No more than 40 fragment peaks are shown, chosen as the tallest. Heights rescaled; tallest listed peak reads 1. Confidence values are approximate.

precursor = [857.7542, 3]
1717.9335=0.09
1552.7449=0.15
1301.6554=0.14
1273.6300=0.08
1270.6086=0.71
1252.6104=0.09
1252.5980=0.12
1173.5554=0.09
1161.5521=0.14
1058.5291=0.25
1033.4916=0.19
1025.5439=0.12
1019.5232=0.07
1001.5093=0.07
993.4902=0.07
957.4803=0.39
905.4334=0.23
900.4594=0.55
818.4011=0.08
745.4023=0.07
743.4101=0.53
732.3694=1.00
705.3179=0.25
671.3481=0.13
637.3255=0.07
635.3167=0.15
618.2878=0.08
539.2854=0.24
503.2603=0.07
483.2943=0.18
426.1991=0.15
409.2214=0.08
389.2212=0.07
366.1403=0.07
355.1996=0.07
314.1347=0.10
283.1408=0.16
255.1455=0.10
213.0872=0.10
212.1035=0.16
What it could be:
#1 [Formyl]-FTPYKPTGVPGGAPDTGPAPPESFR | doubtful, 20%
#2 FTPYKPT[Formyl]GVPGGAPDTGPAPPESFR | doubtful, 5%
#3 other | leaning, 75%
The doubt is over which residue is modified.
Marked peaks for the leading candidate:
409.22: y3
635.32: y5
732.37: y6
900.46: y8
957.48: y9
1058.53: y10
1173.56: y11
1270.61: y12
1552.74: y16
1019.52: b9
1301.66: b13
618.29: y5-NH3
1252.60: y12-H2O
1001.51: b9-H2O
212.10: internal-PGG
213.09: internal-PD
283.14: internal-PGGA
314.13: internal-PDT
355.20: internal-PTGV
389.22: internal-PYK

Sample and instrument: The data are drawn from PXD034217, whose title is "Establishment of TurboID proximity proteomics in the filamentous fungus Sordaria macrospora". The sample originates from Sordaria macrospora. Digestion of the proteins employed trypsin. What were the spectra measured on? Q Exactive HF. These are deconvoluted peaks, so an ion of higher charge, the precursor included, can appear at its 1+ m/z.